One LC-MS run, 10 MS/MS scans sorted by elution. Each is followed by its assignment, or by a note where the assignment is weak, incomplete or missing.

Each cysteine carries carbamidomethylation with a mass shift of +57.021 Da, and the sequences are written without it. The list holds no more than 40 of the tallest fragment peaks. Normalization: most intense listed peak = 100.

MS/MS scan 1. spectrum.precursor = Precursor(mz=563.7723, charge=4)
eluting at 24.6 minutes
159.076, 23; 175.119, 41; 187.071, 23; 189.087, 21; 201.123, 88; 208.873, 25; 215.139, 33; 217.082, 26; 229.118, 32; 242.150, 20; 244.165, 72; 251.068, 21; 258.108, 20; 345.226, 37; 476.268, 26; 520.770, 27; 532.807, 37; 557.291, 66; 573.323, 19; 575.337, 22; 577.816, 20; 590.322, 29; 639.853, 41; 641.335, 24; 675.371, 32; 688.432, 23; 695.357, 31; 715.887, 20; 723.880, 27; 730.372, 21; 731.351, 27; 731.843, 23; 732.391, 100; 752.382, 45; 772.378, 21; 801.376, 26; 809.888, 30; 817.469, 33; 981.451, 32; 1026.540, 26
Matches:
  AKQNQAMQELQDEM[+15.9949]DSLKK with an M+1 precursor 0.45
Assignments:
* 573.323 = y(5)-NH3
* 641.335 = b(6)
* 731.351 = y(12)-H2O++
* 731.843 = y(12)-NH3++
* 772.378 = b(7)
* 981.451 = y(8)

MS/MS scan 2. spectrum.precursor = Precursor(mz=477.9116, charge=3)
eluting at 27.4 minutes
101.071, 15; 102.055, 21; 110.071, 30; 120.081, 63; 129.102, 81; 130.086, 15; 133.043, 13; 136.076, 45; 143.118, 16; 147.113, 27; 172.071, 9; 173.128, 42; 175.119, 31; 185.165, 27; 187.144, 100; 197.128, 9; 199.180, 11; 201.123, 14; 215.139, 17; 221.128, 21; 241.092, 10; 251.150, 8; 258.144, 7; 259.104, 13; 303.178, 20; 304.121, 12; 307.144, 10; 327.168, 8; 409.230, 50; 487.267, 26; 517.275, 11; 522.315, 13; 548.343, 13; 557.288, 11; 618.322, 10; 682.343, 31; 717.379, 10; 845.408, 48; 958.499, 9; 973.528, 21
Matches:
  TLGNSLYCLPHR with an M+1 precursor 0.98
Modifications: only the fixed ones | Cleavages seen: 7 of 11
Assignments:
* 110.071 = immonium H
* 133.043 = immonium C(cam)
* 136.076 = immonium Y
* 172.071 = int GN
* 173.128 = int SL-CO
* 175.119 = y(1)
* 187.144 = a(2)
* 197.128 = b(2)-H2O
* 201.123 = int SL
* 215.139 = b(2)
* 241.092 = int GNS-H2O
* 259.104 = int GNS
* 409.230 = y(3)
* 522.315 = y(4)
* 682.343 = y(5)
* 845.408 = y(6)
* 958.499 = y(7)

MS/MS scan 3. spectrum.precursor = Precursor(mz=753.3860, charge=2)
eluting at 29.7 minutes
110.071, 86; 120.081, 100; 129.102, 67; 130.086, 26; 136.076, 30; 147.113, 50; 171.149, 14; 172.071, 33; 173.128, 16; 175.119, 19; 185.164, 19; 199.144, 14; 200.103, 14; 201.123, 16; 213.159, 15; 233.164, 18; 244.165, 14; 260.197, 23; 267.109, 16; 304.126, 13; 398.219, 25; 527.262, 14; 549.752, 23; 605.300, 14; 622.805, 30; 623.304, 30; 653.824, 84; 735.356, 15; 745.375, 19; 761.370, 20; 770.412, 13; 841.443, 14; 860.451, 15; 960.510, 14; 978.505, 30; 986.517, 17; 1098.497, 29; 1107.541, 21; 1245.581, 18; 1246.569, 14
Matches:
  FLHEHASFEFLK with an M+1 precursor 0.99
Modifications: none | Cleavages seen: 8 of 11
Assignments:
* 110.071 = immonium H
* 120.081 = immonium F
* 129.102 = y(1)-H2O
* 130.086 = y(1)-NH3
* 147.113 = y(1)
* 233.164 = a(2)
* 260.197 = y(2)
* 267.109 = int HE
* 398.219 = b(3)
* 527.262 = b(4)
* 549.752 = b(9)++
* 622.805 = y(10)++
* 623.304 = y(10)++ isotope
* 735.356 = b(6)
* 770.412 = y(6)
* 841.443 = y(7)
* 978.505 = y(8)
* 1098.497 = b(9)
* 1107.541 = y(9)
* 1245.581 = b(10)

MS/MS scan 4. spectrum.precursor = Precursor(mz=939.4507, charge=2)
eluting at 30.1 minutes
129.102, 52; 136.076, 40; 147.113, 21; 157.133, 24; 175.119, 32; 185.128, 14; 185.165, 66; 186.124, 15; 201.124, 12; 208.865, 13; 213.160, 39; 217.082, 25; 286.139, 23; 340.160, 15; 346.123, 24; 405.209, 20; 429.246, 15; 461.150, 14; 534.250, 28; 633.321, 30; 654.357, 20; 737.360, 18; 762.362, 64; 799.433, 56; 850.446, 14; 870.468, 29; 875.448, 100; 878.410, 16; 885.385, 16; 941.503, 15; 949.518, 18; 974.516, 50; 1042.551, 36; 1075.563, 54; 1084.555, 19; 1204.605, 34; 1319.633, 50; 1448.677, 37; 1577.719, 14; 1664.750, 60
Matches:
  GDLMGCSITAAPNQIEAK with an M+2 precursor 0.90
Modifications: only the fixed ones | Cleavages seen: 6 of 17
Assignments:
* 129.102 = y(1)-H2O
* 147.113 = y(1)
* 201.124 = y(2)-NH3
* 286.139 = b(3)
* 799.433 = y(7)
* 870.468 = y(8)
* 941.503 = y(9)
* 1042.551 = y(10)

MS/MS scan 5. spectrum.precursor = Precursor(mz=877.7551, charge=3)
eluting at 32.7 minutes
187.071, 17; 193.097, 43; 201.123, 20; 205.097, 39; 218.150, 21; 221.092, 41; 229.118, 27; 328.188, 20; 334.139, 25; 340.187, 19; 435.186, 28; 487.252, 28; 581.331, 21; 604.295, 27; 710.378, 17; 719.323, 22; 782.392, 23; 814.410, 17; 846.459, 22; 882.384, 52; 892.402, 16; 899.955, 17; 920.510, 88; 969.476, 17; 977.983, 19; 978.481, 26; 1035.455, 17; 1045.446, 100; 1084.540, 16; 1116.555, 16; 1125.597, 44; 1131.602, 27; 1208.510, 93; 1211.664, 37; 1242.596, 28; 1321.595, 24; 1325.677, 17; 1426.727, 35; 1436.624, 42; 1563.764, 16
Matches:
  FGEENVEVYHTNYQPLEYTVAK with an M+1 precursor 0.98
Modifications: none | Cleavages seen: 11 of 21
Assignments:
* 201.123 = y(2)-NH3
* 205.097 = b(2)
* 218.150 = y(2)
* 328.188 = int VEV
* 334.139 = b(3)
* 340.187 = int PLE
* 581.331 = y(5)
* 604.295 = int PLEYT
* 710.378 = y(6)
* 782.392 = y(13)++
* 920.510 = y(8)
* 969.476 = y(16)-NH3++
* 977.983 = y(16)++
* 978.481 = y(16)++ isotope
* 1084.540 = y(18)++
* 1325.677 = y(11)
* 1426.727 = y(12)
* 1563.764 = y(13)

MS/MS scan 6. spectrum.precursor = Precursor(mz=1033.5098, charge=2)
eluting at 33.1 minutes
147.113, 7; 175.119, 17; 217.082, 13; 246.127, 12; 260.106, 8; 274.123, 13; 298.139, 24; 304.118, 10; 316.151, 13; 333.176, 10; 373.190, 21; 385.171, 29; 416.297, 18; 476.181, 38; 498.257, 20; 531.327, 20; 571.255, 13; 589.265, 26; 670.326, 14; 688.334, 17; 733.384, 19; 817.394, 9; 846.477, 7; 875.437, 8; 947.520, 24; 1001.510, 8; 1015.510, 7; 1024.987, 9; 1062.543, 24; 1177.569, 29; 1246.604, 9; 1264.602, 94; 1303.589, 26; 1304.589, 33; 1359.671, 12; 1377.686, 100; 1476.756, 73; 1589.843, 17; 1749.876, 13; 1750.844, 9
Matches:
  DTVCIVLSDDTISDDKIR with an M+1 precursor 0.99
Modifications: only the fixed ones | Cleavages seen: 13 of 17
Assignments:
* 175.119 = y(1)
* 217.082 = b(2)
* 246.127 = int CI-CO
* 260.106 = int VC
* 274.123 = int CI
* 298.139 = b(3)-H2O
* 316.151 = b(3)
* 373.190 = int VCI
* 416.297 = y(3)
* 476.181 = b(4)
* 531.327 = y(4)
* 571.255 = b(5)-H2O
* 589.265 = b(5)
* 670.326 = b(6)-H2O
* 688.334 = b(6)
* 733.384 = y(6)
* 875.437 = y(15)++
* 947.520 = y(8)
* 1062.543 = y(9)
* 1177.569 = y(10)
* 1264.602 = y(11)
* 1359.671 = y(12)-H2O
* 1377.686 = y(12)
* 1476.756 = y(13)
* 1589.843 = y(14)
* 1749.876 = y(15)

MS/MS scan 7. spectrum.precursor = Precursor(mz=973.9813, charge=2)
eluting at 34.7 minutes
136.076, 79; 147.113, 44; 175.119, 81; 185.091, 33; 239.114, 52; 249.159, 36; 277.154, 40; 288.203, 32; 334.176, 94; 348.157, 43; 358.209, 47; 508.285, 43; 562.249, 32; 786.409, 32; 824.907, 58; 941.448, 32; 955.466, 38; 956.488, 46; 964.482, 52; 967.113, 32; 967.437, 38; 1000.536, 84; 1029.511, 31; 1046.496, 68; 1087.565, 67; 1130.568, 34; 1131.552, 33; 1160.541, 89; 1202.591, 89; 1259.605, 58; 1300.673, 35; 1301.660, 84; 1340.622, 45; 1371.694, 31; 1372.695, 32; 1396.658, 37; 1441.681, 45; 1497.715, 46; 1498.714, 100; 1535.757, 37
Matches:
  SFITTHVNPYYDSFVR with an M+1 precursor 0.90
Modifications: none | Cleavages seen: 7 of 15
Assignments:
* 136.076 = immonium Y
* 175.119 = y(1)
* 334.176 = int SFV
* 508.285 = y(4)
* 786.409 = b(7)
* 964.482 = parent-H2O++
* 1046.496 = y(8)
* 1160.541 = y(9)
* 1259.605 = y(10)
* 1396.658 = y(11)
* 1497.715 = y(12)
* 1498.714 = y(12) isotope

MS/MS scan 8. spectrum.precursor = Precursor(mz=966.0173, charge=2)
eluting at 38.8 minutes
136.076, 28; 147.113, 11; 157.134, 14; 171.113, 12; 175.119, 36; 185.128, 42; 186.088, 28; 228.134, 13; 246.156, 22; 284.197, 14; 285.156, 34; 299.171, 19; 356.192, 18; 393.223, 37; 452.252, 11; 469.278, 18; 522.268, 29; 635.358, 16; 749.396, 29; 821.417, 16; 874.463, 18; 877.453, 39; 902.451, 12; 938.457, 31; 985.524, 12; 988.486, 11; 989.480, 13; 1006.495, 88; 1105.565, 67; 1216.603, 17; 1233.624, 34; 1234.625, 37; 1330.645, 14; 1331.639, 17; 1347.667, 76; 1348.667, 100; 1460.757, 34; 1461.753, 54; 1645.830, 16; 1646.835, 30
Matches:
  LAVGQLNQVEQNLEFAR with an M+2 precursor 0.99
Modifications: none | Cleavages seen: 14 of 16
Assignments:
* 157.134 = a(2)
* 171.113 = int AV
* 175.119 = y(1)
* 185.128 = b(2)
* 186.088 = int GQ
* 228.134 = int LN
* 246.156 = y(2)
* 284.197 = b(3)
* 285.156 = int VGQ
* 299.171 = int GQL
* 356.192 = int QLN
* 393.223 = y(3)
* 452.252 = b(5)-NH3
* 469.278 = b(5)
* 522.268 = y(4)
* 635.358 = y(5)
* 749.396 = y(6)
* 877.453 = y(7)
* 988.486 = y(8)-H2O
* 989.480 = y(8)-H2O isotope
* 1006.495 = y(8)
* 1105.565 = y(9)
* 1216.603 = y(10)-NH3
* 1233.624 = y(10)
* 1234.625 = y(10) isotope
* 1330.645 = y(11)-NH3
* 1331.639 = y(11)-NH3 isotope
* 1347.667 = y(11)
* 1348.667 = y(11) isotope
* 1460.757 = y(12)
* 1461.753 = y(12) isotope
* 1645.830 = y(14)
* 1646.835 = y(14) isotope

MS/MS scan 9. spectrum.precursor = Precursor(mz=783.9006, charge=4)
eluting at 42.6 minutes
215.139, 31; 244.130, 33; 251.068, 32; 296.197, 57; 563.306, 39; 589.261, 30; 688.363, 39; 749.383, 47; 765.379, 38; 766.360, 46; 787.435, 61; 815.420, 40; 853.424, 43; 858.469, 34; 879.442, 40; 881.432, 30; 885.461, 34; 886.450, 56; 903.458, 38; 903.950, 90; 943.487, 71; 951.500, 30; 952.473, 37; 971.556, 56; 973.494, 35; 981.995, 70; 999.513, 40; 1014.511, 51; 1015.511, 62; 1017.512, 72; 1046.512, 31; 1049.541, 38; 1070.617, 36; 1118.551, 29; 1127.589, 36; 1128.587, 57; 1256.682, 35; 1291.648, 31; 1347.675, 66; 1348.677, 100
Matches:
  KDSFPLVWEQ[+0.9840]PLKGETFELHWSITDK with an M+1 precursor 0.50
  KDSFPLVWEQPLKGETFELHWSITDK with an M+2 precursor 0.40
A deamidated peptide is hard to tell from a heavier isotope of the unmodified one.
Protein: Choloylglycine hydrolase/NAAA C-terminal domain-containing protein (pdam_00006550, A0A3M6T8P4)
Assignments, assuming the first:
* 244.130 = b(2)
* 563.306 = y(5)
* 688.363 = b(6)
* 749.383 = y(6)
* 787.435 = b(7)
* 815.420 = y(20)+++
* 885.461 = y(22)+++
* 886.450 = y(7)
* 999.513 = y(8)
* 1015.511 = y(17)++
* 1128.587 = y(9)

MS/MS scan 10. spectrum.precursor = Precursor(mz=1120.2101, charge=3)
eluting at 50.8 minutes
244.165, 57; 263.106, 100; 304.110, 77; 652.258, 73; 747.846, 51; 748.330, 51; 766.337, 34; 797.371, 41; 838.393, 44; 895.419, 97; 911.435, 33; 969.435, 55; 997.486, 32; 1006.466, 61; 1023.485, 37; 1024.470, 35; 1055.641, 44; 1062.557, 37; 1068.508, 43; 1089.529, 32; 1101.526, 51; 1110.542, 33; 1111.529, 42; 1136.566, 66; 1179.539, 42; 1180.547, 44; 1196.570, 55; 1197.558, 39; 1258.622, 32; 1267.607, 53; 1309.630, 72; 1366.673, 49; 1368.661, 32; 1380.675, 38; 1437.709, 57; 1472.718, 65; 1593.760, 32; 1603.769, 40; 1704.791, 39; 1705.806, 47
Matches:
  KLYNTISN[+0.9840]GKYPSWTMYIQVMTFDQAEK with an M+1 precursor 0.65
  KLYN[+0.9840]TISNGKYPSWTMYIQVMTFDQAEK with an M+1 precursor 0.20
Assignments, assuming the first:
* 838.393 = y(7)
* 969.435 = y(8)
* 1068.508 = y(9)
* 1136.566 = b(19)-H2O++
* 1179.539 = y(10)-NH3
* 1180.547 = y(10)-NH3 isotope
* 1196.570 = y(10)
* 1309.630 = y(11)
* 1472.718 = y(12)
* 1603.769 = y(13)
* 1704.791 = y(14)
* 1705.806 = y(14) isotope
Likely co-fragmented peptide: YCVRPNSGFVEAGGVVEVAVMLQPFEYDPK, charge 3, m/z 1119.88; its peaks: y(2) 244.165, y(7) 895.419, y(8) 1023.485, y(10) 1267.607, y(11) 1366.673, y(12) 1437.709, b(15) 1593.760

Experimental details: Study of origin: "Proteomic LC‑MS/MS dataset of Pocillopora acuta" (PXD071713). Species: Pocillopora acuta. enzyme=trypsin. Instrument: Q Exactive HF, HCD.